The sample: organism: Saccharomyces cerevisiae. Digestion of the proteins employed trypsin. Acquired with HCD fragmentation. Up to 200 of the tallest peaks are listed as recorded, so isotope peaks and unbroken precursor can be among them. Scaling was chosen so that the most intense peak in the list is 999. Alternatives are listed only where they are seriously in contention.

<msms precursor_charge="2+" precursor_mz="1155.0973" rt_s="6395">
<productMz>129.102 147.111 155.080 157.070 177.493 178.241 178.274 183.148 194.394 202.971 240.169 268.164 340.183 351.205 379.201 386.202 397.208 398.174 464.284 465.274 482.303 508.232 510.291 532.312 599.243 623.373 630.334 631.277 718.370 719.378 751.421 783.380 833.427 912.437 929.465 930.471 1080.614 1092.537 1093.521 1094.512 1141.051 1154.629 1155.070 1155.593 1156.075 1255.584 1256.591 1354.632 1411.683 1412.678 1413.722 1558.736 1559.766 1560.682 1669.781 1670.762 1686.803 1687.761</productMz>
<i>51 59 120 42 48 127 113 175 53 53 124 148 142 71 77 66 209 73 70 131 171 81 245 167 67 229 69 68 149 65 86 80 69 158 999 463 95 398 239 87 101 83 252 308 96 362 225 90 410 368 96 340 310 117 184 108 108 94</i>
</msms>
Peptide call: GPIELLQFGVYYPNGESNALK
Est. probability: 99%
Modified residues: none
Monoisotopic mass: 2308.1739 Da
Explained intensity: 64%
Bond coverage: 14 of 20
Residues whose order the peaks leave open: G1-P2, P13-N14, G15-E16, S17-L20
Marked peaks:
- 147.111: y1+
- 532.312: y5+
- 718.370: y7+
- 929.465: y9+
- 1092.537: y10+
- 1255.584: y11+
- 1354.632: y12+
- 1411.683: y13+
- 1558.736: y14+
- 1686.803: y15+
- 155.080: b2+
- 268.164: b3+
- 397.208: b4+
- 510.291: b5+
- 623.373: b6+
- 751.421: b7+
- 129.102: y1-H2O+
- 912.437: y9-NH3+
- 1669.781: y15-NH3+
- 379.201: b4-H2O+
- 240.169: a3+
- 340.183: internal PIE
- 386.202: internal SNAL
- 599.243: internal PNGESN
- 719.378: y7+ 13C
- 930.471: y9+ 13C
- 1256.591: y11+ 13C
- 1412.678: y13+ 13C